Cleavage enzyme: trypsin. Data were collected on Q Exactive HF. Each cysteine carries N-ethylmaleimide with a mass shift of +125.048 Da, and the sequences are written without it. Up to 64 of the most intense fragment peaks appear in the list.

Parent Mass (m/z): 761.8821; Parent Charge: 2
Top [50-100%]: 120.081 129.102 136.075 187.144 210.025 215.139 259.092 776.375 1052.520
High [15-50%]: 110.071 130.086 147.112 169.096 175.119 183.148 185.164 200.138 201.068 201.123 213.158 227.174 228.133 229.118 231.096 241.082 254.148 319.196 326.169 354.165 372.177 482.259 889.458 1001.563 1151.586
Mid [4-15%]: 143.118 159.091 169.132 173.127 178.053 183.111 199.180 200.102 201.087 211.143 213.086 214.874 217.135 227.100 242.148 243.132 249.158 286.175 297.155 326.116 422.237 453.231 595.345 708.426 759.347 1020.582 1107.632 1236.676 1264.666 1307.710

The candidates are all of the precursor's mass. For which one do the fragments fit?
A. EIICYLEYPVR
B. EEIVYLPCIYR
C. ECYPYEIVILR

B - EEIVYLPCIYR.

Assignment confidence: almost certain
Peaks accounted for:
259.092: b2
1052.520: y7
776.375: y5
136.075: immonium Y
175.119: y1
889.458: y6
1151.586: y8
372.177: b3
241.082: b2-H2O
354.165: b3-H2O
231.096: a2
453.231: b4-H2O
1264.666: y9
759.347: y5-NH3